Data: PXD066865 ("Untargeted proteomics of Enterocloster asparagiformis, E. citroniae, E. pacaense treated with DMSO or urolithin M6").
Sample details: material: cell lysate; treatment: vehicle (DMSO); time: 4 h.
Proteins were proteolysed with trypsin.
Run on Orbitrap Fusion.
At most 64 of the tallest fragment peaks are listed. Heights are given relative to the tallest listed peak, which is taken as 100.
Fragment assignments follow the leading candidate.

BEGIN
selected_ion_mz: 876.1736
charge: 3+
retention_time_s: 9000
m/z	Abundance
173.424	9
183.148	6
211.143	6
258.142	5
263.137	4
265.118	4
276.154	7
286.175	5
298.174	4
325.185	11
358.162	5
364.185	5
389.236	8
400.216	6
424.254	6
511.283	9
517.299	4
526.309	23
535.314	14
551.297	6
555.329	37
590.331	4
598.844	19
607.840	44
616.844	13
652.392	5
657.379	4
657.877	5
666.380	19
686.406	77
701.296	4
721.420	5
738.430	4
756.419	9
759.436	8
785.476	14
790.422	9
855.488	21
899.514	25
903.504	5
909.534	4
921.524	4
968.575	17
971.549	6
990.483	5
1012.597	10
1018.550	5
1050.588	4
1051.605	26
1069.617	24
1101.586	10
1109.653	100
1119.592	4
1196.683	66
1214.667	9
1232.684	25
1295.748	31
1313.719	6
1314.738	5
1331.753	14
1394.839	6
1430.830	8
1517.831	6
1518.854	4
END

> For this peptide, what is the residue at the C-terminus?
Lysine (K)

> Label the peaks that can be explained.
internal-PL-CO (183.148) | internal-PL (211.143) | y2-H2O (258.142) | internal-YV (263.137) | internal-TY (265.118) | y2 (276.154) | y5-H2O++ (286.175) | internal-SPL (298.174) | internal-PLN (325.185) | internal-TYV (364.185) | y3 (389.236) | b5 (400.216) | internal-PLNV (424.254) | b11-H2O++ (526.309) | b11++ (535.314) | y10++ (555.329) | y11-NH3++ (590.331) | y11++ (598.844) | b12-H2O++ (607.840) | b12++ (616.844) | b13-H2O++ (657.379) | b13-H2O++ isotope (657.877) | b13++ (666.380) | y6 (686.406) | b8 (756.419) | b15++ (759.436) | y7 (785.476) | b9 (855.488) | y8 (899.514) | b18++ (921.524) | b10 (968.575) | y9 (1012.597) | b11-H2O (1051.605) | b11 (1069.617) | y10 (1109.653) | y11 (1196.683) | b12-H2O (1214.667) | b12 (1232.684) | y12 (1295.748) | b13-NH3 (1314.738) | b13 (1331.753) | b14 (1430.830) | b15 (1517.831)

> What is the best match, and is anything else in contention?
AASGIDKLVLTYVVSPLNVPSIIEK (99%)

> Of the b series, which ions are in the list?
b5, b8, b9, b10, b11, b12, b13, b14, b15 and b18.

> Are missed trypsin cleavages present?
Yes, 1; the enzyme did not cut after K7.

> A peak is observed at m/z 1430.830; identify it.
That's b14 at m/z 1430.830, in other words the first 14 residues (AASGIDKLVLTYVV), charge 1+.